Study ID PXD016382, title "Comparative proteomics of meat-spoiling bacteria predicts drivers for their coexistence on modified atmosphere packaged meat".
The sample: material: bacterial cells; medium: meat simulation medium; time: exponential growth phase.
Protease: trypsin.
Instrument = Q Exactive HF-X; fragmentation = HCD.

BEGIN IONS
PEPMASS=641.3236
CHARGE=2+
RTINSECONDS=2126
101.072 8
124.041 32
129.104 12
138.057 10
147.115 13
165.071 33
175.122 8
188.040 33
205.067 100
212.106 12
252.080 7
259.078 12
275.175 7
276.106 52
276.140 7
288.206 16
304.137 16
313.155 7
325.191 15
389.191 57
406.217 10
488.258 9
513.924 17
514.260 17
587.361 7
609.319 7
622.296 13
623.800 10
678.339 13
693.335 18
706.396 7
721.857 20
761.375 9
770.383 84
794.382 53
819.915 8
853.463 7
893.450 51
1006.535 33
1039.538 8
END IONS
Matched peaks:
101.072 imm(Q)
129.104 y1-18
147.115 y1
212.106 b2-64
259.078 b2-17
275.175 y2
276.106 b2
325.191 b3-64
389.191 b3
406.217 y3
488.258 b4
609.319 p-64^2+
622.296 y5
693.335 y6
794.382 y7
893.450 y8
1006.535 y9
Candidate: M(+15.99)QLVTASEMQK, 99%
Modified residues: oxidation on M1 | Elemental formula: C52H92N14O19S2 | Calculated monoisotopic mass: 1280.6105 Da | Precursor mass error: +17.3 ppm | Explained intensity: 44% | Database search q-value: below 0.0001 | Neutral mass: 1280.633 Da